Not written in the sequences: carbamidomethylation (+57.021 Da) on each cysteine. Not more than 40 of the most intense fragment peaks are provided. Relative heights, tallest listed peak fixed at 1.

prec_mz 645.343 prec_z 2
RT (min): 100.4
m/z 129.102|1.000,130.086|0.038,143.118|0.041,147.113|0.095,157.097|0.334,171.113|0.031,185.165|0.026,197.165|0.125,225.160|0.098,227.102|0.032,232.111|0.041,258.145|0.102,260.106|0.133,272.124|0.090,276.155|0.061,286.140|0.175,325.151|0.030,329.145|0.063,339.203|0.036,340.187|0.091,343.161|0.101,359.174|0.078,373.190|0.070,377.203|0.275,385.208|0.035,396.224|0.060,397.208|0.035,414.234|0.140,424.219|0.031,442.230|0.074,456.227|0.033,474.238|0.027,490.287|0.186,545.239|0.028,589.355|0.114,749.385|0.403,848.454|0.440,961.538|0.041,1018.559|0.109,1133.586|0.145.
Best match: GVDGLVCVLTEK
Match probability: 99%
Also possible: none in contention
Calculated monoisotopic mass: 1288.6697 Da; Intensity explained: 86%; Bond coverage: 10 of 11; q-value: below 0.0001; From protein: Glyoxylate reductase/hydroxypyruvate reductase (grhprb, A0A8C4IWT2); Species: Dicentrarchus labrax
Interpreted peaks:
m/z 129.102|1.000 (a2),130.086|0.038 (y1-NH3),143.118|0.041 (internal GL-CO),147.113|0.095 (y1),157.097|0.334 (b2),171.113|0.031 (internal GL),185.165|0.026 (unknown),197.165|0.125 (unknown),225.160|0.098 (unknown),227.102|0.032 (unknown),232.111|0.041 (internal VC-CO),258.145|0.102 (y2-H2O),260.106|0.133 (internal VC),272.124|0.090 (b3),276.155|0.061 (y2),286.140|0.175 (internal DGL),325.151|0.030 (unknown),329.145|0.063 (b4),339.203|0.036 (unknown),340.187|0.091 (unknown),343.161|0.101 (unknown),359.174|0.078 (internal VCV),373.190|0.070 (internal LVC),377.203|0.275 (y3),385.208|0.035 (internal VDGL),396.224|0.060 (unknown),397.208|0.035 (unknown),414.234|0.140 (a5),424.219|0.031 (b5-H2O),442.230|0.074 (b5),456.227|0.033 (unknown),474.238|0.027 (internal CVLT),490.287|0.186 (y4),545.239|0.028 (unknown),589.355|0.114 (y5),749.385|0.403 (y6),848.454|0.440 (y7),961.538|0.041 (y8),1018.559|0.109 (y9),1133.586|0.145 (y10).

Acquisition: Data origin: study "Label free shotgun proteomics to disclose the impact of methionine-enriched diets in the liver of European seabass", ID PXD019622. The biological material was derived from Dicentrarchus labrax. Recorded for this sample: material: liver; time: 85 days of feeding. Cleaved with trypsin. These spectra were measured on Q Exactive.